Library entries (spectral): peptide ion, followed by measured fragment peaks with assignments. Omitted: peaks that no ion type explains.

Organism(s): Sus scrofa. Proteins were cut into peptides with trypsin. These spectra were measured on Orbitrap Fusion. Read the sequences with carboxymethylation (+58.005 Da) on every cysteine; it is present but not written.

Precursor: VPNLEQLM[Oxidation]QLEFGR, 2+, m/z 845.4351
169.133 28 a2
175.118 19 y1
197.129 19 b2
232.140 39 y2
311.172 30 b3
325.187 52 PNL internal
379.209 76 y3
424.257 32 b4
454.233 39 PNLE internal
508.252 54 y4
553.298 28 b5
582.285 13 PNLEQ internal
621.337 31 y5
681.352 20 b6
695.376 18 PNLEQL internal
747.372 15 y12++
749.394 53 y6
763.899 41 y13-CH4SO++
764.403 44 y13-CH4SO++ isotope
787.390 21 y13-NH3++
787.885 26 y13-NH3++ isotope
795.903 87 y13++
813.432 54 parent-CH4SO++
813.941 100 parent-CH4SO++ isotope
832.436 43 y7-CH4SO
836.933 38 parent-NH3++
896.430 67 y7
1009.510 70 y8
1073.568 38 y9-CH4SO
1137.577 67 y9
1202.612 48 y10-CH4SO
1266.610 69 y10
1315.697 21 y11-CH4SO
1379.704 21 y11
1380.696 28 y11 isotope
1429.740 25 y12-CH4SO
1430.746 26 y12-CH4SO isotope
1493.751 27 y12
1494.745 32 y12 isotope
ID confidence: near certain, 99%

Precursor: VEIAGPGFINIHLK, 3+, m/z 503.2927
129.102 10 y1-H2O
130.086 11 y1-NH3
147.113 16 y1
155.081 9 GP internal
157.134 11 IA-CO internal
185.128 9 IA internal
201.123 99 a2
212.103 7 GPG internal
215.139 24 EI-CO internal
229.118 88 b2
243.134 14 EI internal
251.151 9 IH internal
260.197 15 y2
283.141 7 AGPG internal
342.202 11 b3
359.172 6 GPGF internal
365.193 7 NIH internal
397.255 23 y3
415.234 7 PGFI internal
478.277 8 INIH internal
510.339 11 y4
519.809 100 y9++
548.319 81 y10++
583.837 34 y11++
624.380 49 y5
640.376 15 y12++
737.463 63 y6
884.530 22 y7
941.553 44 y8
1038.604 23 y9
1095.624 29 y10
1166.660 14 y11
ID confidence: near certain, 99%

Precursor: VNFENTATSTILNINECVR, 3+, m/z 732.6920
175.118 12 y1
197.092 5 b2-NH3
200.139 10 LN-CO internal
214.118 20 b2
228.134 9 LN internal
361.186 4 b3
391.161 5 NFE internal
435.202 13 y3
490.229 6 b4
546.229 4 y4-H2O
564.246 13 y4
661.267 7 y5-NH3
678.289 70 y5
687.312 7 b6-H2O
688.288 4 b6-NH3
705.320 8 b6
758.348 8 b7-H2O
759.333 9 b7-NH3
776.356 10 b7
791.372 38 y6
859.392 7 b8-H2O
860.383 9 b8-NH3
877.411 8 b8
888.388 16 y7-NH3
905.415 100 y7
1001.475 20 y8-NH3
1018.499 86 y8
1047.478 14 b10-H2O
1048.468 13 b10-NH3
1065.477 5 b10
1131.583 13 y9
1160.553 8 b11-H2O
1232.631 6 y10
1319.653 6 y11
ID confidence: near certain, 99%

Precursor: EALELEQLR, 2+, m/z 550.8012
173.092 15 a2
175.119 12 y1
183.077 13 b2-H2O
201.087 20 b2
215.139 12 LE-CO internal
243.134 32 LE internal
288.204 19 y2
296.161 13 b3-H2O
314.172 7 b3
416.262 21 y3
425.204 14 b4-H2O
443.214 4 b4
545.305 60 y4
658.389 100 y5
769.420 15 y6-H2O
787.431 68 y6
883.489 15 y7-NH3
900.513 27 y7
ID confidence: near certain, 99%